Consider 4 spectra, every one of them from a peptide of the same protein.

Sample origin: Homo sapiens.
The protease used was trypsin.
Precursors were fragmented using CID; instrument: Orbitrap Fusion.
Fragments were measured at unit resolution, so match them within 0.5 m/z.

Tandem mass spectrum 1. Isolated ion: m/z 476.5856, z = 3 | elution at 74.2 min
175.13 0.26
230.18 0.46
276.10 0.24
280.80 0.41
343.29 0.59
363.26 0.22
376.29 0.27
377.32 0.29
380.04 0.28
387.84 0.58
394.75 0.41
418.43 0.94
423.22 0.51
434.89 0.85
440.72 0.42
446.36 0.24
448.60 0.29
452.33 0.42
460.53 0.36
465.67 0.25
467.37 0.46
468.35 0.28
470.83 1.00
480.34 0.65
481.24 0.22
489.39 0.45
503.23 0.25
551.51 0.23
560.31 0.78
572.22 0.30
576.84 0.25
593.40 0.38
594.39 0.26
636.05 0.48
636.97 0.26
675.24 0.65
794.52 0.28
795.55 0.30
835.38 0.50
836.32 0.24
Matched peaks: 175.13 (y1 +R), 276.10 (y2 +T), 423.22 (y3 +F), 560.31 (y4 +H), 280.80 (y4²⁺), 675.24 (y5 +D), 835.38 (y6 +C[+57.0215]), 418.43 (y6²⁺), 343.29 (b1 +[+229.1629]-L), 480.34 (b2 +H), 593.40 (b3 +I), 377.32 (b4²⁺ +C[+57.0215]), 434.89 (b5²⁺ +D), 503.23 (b6²⁺ +H), 576.84 (b7²⁺ +F), 452.33 (a2), 470.83 (prec-H2O³⁺), 481.24 (b2+i), 836.32 (y6+i)
Top hit: [+229.1629]-LHIC[+57.0215]DHFTR 0.99

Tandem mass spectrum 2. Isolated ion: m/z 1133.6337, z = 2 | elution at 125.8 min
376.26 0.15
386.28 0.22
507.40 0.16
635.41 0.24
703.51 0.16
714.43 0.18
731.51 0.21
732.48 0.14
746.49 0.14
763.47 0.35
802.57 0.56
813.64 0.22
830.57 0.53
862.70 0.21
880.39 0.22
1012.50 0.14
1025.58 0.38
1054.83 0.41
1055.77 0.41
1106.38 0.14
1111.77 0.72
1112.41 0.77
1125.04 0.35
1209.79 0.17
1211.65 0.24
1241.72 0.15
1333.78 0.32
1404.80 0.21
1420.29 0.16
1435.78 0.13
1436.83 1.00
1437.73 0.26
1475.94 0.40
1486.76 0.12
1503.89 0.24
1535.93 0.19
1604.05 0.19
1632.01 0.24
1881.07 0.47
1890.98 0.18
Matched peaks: 376.26 (y1 +K[+229.1629]), 507.40 (y2 +M), 635.41 (y3 +Q), 763.47 (y4 +Q), 862.70 (y5 +V), 1025.58 (y6 +Y), 1211.65 (y7 +W), 1436.83 (y9 +PQ), 1535.93 (y10 +V), 1881.07 (y13 +PTF), 386.28 (b1 +[+229.1629]-R), 731.51 (b4 +PTF), 830.57 (b5 +V), 1055.77 (b7 +PQ), 1241.72 (b8 +W), 1404.80 (b9 +Y), 1503.89 (b10 +V), 1632.01 (b11 +Q), 1890.98 (b13 +QM), 746.49 (y4-NH3), 714.43 (b4-NH3), 813.64 (b5-NH3), 1486.76 (b10-NH3), 703.51 (a4), 802.57 (a5), 1604.05 (a11), 1125.04 (prec-H2O²⁺), 1437.73 (y9+i)
Top hit: [+229.1629]-RPTFVPQWYVQQMK[+229.1629] 0.99

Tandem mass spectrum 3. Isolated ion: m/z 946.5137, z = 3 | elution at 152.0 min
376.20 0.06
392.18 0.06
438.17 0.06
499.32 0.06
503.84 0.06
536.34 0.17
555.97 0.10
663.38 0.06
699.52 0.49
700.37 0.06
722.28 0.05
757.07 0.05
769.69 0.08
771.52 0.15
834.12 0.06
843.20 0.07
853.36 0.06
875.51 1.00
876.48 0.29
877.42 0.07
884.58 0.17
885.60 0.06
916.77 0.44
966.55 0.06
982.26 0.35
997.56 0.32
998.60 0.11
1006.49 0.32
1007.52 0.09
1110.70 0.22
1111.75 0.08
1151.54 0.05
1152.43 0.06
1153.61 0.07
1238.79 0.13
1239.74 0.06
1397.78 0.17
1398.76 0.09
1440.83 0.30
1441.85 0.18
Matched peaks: 376.20 (y1 +K[+229.1629]), 536.34 (y2 +C[+57.0215]), 875.51 (y5 +PEI), 438.17 (y5²⁺), 1006.49 (y6 +M), 503.84 (y6²⁺), 1153.61 (y7 +F), 1397.78 (y9 +PF), 699.52 (y9²⁺), 757.07 (y10²⁺ +D), 771.52 (b5), 884.58 (b6 +L), 997.56 (b7 +L), 499.32 (b7²⁺), 1110.70 (b8 +L), 555.97 (b8²⁺), 1238.79 (b9 +Q), 663.38 (b10²⁺ +S), 1440.83 (b11 +D), 769.69 (b12²⁺ +P), 843.20 (b13²⁺ +F), 916.77 (b14²⁺ +F), 982.26 (b15²⁺ +M), 1151.54 (b18²⁺ +PEI), 834.12 (b13-H2O²⁺), 876.48 (y5+i), 885.60 (b6+i), 998.60 (b7+i), 1007.52 (y6+i), 1111.75 (b8+i), 1239.74 (b9+i), 1398.76 (y9+i), 1441.85 (b11+i)
Top hit: [+229.1629]-EELAVLLLQSDPFFMPEIC[+57.0215]K[+229.1629] 0.99

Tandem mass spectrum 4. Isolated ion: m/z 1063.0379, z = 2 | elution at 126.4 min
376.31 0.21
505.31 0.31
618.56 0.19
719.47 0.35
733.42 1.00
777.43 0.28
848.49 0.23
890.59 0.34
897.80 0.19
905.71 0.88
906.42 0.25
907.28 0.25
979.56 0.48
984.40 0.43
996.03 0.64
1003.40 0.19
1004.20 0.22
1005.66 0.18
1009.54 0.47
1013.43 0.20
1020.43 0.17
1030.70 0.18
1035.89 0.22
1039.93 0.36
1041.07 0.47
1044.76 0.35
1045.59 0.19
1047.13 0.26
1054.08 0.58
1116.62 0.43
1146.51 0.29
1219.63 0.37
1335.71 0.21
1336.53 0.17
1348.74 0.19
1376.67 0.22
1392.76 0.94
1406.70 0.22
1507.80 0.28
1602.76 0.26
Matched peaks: 376.31 (y1 +K[+229.1629]), 505.31 (y2 +E), 719.47 (y4 +TI), 848.49 (y5 +E), 979.56 (y6 +M), 1116.62 (y7 +H), 1392.76 (y9 +FE), 1507.80 (y10 +D), 733.42 (b4), 1009.54 (b6 +FE), 1146.51 (b7 +H), 1406.70 (b9 +ME), 1602.76 (b11-H2O), 618.56 (y3 or b3), 1054.08 (prec-H2O²⁺)
Top hit: [+229.1629]-TWTDFEHMETIEK[+229.1629] 0.99

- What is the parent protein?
  Zinc finger CCCH-type antiviral protein 1 (ZC3HAV1, Q7Z2W4).

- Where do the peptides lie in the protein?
  EELAVLLLQSDPFFMPEICK (132-151), LHICDHFTR (171-179), TWTDFEHMETIEK (545-557), RPTFVPQWYVQQMK (682-695).

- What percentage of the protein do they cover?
  56/902 residues (6%).